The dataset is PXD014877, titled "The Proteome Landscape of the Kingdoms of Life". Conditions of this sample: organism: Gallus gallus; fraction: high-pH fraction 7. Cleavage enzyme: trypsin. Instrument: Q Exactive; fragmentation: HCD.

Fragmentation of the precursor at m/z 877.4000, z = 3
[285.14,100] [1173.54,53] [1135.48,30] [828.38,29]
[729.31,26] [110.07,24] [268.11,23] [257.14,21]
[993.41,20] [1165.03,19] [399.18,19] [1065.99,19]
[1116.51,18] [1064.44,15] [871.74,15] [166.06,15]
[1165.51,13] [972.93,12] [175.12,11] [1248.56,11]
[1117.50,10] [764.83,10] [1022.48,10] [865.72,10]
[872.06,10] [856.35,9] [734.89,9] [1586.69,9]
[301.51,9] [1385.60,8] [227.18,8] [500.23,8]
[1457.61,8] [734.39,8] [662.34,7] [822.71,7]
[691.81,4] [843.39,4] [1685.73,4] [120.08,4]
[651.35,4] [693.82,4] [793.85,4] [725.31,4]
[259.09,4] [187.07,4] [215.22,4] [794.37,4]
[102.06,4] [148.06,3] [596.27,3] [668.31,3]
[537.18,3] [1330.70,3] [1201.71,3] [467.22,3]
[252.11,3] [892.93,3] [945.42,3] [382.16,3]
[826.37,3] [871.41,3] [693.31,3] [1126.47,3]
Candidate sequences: {"FHNTSVC[+57.0215]VVNSHLAAHMEEYER": "firm"}
Modified residues: carbamidomethylation on C7; Formula: C112H168N34O36S2; Calculated mass: 2629.1802 Da; Precursor mass error: -0.8 ppm; Intensity explained: 71%; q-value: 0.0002; Organism: Gallus gallus; Neutral mass: 2629.178 Da; Residues whose order the peaks leave open: N10-S11, Y20-E21
Peak identities: y1 = 175.12, y3 = 467.22, y4 = 596.27, y5 = 725.31, y6 = 856.35, y7 = 993.41, y8 = 1064.44, y9 = 1135.48, y10 = 1248.56, y11 = 1385.60, y11++ = 693.31, y13 = 1586.69, y13++ = 793.85, y14++ = 843.39, y15++ = 892.93, y16++ = 972.93, y17++ = 1022.48, y18++ = 1065.99, y19++ = 1116.51, y20++ = 1173.54, y21+++ = 828.38, b2 = 285.14, b3 = 399.18, b4 = 500.23, b8 = 945.42, b12++ = 691.81, y20-NH3++ = 1165.03, b3-NH3 = 382.16, b6-H2O = 668.31, a2 = 257.14, precursor-H2O+++ = 871.41, precursor-NH3+++ = 871.74, internal-HN = 252.11, internal-EE = 259.09, immonium E = 102.06, immonium H = 110.07, immonium F = 120.08, y11++ 13C = 693.82